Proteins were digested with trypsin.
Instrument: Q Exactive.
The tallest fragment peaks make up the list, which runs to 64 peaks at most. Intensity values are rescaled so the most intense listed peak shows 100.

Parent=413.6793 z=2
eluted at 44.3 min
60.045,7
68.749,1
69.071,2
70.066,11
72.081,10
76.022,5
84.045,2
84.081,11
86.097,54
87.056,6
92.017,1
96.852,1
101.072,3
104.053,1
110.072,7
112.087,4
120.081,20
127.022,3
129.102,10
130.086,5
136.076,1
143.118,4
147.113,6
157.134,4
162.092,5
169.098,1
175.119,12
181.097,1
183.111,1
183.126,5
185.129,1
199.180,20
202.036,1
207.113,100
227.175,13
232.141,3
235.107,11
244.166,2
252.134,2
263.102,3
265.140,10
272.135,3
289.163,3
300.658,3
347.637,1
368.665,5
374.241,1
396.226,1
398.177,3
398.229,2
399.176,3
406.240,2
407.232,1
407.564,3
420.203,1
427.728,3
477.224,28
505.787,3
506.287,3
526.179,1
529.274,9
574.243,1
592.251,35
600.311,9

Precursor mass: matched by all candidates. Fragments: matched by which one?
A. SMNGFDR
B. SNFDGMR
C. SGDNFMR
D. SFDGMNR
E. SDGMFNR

D, peptide SFDGMNR. For the b and y ions, the match counts are 1 for A, 1 for B, 1 for C, 6 for D and 2 for E.

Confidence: 99%
Explained peaks: 60.05 (a1) | 87.06 (N immonium) | 104.05 (M immonium) | 112.09 (R-NH3 immonium) | 120.08 (F immonium) | 175.12 (y1) | 207.11 (a2) | 235.11 (b2) | 263.10 (internal FD) | 272.14 (y2-NH3) | 289.16 (y2) | 420.20 (y3) | 477.22 (y4) | 574.24 (y5-H2O) | 592.25 (y5)